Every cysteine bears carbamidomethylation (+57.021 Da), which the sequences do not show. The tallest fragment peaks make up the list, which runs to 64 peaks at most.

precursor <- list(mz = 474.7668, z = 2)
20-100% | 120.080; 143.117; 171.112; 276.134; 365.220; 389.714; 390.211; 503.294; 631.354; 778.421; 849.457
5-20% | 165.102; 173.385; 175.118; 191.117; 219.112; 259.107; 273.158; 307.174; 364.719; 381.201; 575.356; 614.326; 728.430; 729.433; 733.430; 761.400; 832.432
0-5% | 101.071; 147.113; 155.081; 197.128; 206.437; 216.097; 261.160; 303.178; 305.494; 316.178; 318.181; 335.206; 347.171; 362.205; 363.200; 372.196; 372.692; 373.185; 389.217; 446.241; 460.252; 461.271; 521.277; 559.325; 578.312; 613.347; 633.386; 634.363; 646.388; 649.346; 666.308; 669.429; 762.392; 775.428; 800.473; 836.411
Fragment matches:
101.071 → Imm-Q
120.080 → Imm-F
143.117 → a2
171.112 → b2
175.118 → y1
191.117 → int. AF-CO
216.097 → int. SQ
219.112 → int. AF
276.134 → int. FQ
303.178 → y2
307.174 → y5-H2O 2+
316.178 → y5 2+
318.181 → b3
347.171 → int. AFQ
372.196 → y3-H2O
373.185 → y3-NH3
381.201 → y6-NH3 2+
389.217 → int. FQL
389.714 → y6 2+
390.211 → y3
446.241 → b4
460.252 → int. AFQL
503.294 → y4
559.325 → b5
613.347 → y5-H2O
614.326 → y5-NH3
631.354 → y5
761.400 → y6-NH3
778.421 → y6
832.432 → y7-NH3
849.457 → y7
What it could be:
* VAFQLSQR [confident]
Mods: none
Theoretical neutral mass: 947.5189 Da
Precursor error: +0.2 ppm
Backbone bonds with an ion: 7 of 7
Protein: Depupylase (dop, A0A0D8FXJ8)
Protein's organism: Ferrimicrobium acidiphilum

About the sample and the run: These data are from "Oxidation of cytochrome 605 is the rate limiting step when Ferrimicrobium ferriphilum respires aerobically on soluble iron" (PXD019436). Species of origin: Ferrimicrobium acidiphilum DSM 19497. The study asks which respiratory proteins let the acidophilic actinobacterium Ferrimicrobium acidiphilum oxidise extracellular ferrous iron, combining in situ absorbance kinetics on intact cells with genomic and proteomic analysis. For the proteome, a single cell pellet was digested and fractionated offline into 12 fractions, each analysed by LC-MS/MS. Recorded for this sample: strain: DSM 19497; material: cells. The proteins were cleaved with trypsin. Spectra were acquired by HCD fragmentation; the instrument was Orbitrap Fusion.